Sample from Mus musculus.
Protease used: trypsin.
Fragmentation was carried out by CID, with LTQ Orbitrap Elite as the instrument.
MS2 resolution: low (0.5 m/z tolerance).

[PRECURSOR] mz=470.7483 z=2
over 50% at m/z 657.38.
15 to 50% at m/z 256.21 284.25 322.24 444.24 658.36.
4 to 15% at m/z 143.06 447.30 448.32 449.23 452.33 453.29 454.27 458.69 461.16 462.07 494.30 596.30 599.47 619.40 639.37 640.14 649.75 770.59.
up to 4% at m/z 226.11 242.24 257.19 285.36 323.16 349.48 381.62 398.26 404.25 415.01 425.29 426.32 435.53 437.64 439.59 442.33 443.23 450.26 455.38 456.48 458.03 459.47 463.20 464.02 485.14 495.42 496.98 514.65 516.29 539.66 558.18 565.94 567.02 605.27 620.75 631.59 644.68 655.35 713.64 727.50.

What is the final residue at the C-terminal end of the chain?
It is arginine (R).

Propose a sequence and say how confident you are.
[Carbamidomethyl]-ILYGDFR [fairly confident]

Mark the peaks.
a1 143.06, a2 256.21, b2 284.25, y2 322.24, b3 447.30, y4 494.30, y4 iso1 495.42, b5 619.40, y5-H2O 639.37, y5 657.38, y5 iso1 658.36, y6 770.59

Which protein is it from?
Myosin-6 (Myh6, Q02566), residues 715 to 721; it is shared, with other genes numbering 1.

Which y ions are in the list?
y2, y4, y5 and y6.

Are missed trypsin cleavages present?
No, none.